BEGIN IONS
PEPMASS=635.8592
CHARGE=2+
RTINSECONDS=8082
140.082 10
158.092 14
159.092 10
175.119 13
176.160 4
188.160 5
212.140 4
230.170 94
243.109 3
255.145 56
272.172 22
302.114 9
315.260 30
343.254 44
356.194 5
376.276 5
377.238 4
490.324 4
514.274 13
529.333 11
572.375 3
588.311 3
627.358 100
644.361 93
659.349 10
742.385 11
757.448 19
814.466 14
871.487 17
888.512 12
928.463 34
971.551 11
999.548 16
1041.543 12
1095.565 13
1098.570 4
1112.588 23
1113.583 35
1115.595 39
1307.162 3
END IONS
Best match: [+229.1629]-LWDIGGQPR
Confidence in the match: 50%
Next best: [+229.1629]-IWDIGGQPR 50%
The sequence fits with Ile and with Leu.
Assignments (best match):
- 627.36: y6
- 230.17: intact tag
- 644.36: b3
- 255.15: y2-NH3
- 343.25: b1
- 928.46: y8
- 315.26: a1
- 272.17: y2
- 757.45: b4
- 871.49: b6
- 999.55: b7
- 814.47: b5
- 158.09: y1-NH3
- 514.27: y5
- 175.12: y1
- 529.33: b2
- 742.39: y7
- 971.55: a7
- 159.09: immonium W
- 302.11: int(WD)
- 356.19: int(IGGQ)
- 243.11: int(GGQ)

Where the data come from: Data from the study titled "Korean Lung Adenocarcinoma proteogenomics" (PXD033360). Species sampled: Homo sapiens. Experimental condition: material: lung tissue; clinical group: never-smoker lung adenocarcinoma without EGFR or ALK alteration; extract: tryptic peptides, high-pH reversed-phase fraction, global proteome; fraction: 12. The enzyme used for digestion was trypsin. Instrument: Q Exactive (fragmentation by HCD).